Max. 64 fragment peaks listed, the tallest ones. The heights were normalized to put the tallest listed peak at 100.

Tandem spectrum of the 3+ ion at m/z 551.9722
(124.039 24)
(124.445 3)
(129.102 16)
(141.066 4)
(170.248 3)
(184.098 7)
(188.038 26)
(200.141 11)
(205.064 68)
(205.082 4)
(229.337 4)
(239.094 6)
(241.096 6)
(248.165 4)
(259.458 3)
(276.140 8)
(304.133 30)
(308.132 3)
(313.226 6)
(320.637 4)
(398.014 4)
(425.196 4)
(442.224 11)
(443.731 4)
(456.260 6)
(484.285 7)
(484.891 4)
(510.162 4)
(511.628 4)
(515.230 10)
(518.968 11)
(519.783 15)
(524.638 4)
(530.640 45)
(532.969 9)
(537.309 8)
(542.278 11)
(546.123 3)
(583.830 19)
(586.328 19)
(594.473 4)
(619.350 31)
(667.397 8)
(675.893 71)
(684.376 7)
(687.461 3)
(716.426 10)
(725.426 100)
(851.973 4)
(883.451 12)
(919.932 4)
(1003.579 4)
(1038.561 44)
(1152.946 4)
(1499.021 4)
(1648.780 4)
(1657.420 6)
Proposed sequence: GM[Oxidation]VLAKPGTVK[Succinyl]AHTK
P(correct): 98%
Theoretical neutral mass: 1652.8920 Da
Mass error: +1.7 ppm
Intensity explained: 66%
Cleavages seen: 8 of 14
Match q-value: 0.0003
From protein: Elongation factor Tu, mitochondrial (TUF1, P02992)
Residues: 329-343
Taxon: Saccharomyces cerevisiae
Ions assigned:
y1-H2O: 129.10
b2-CH4SO: 141.07
AK internal: 200.14
b2: 205.06
a3: 276.14
b3: 304.13
LAK internal: 313.23
y4: 456.26
y9++: 519.78
p-CH4SO+++: 530.64
y14+++: 532.97
y10++: 583.83
y11++: 619.35
y12++: 675.89
y5: 684.38
y13-H2O++: 716.43
y13++: 725.43
y9: 1038.56

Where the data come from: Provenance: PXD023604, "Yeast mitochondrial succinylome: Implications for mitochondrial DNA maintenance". Organism(s): Saccharomyces cerevisiae. The sample: material: mitochondria (mitoplasts); genotype: wild type; extract: anti-succinyllysine enrichment. The digestion used trypsin. Note that the data were acquired on LTQ Orbitrap Elite with HCD fragmentation.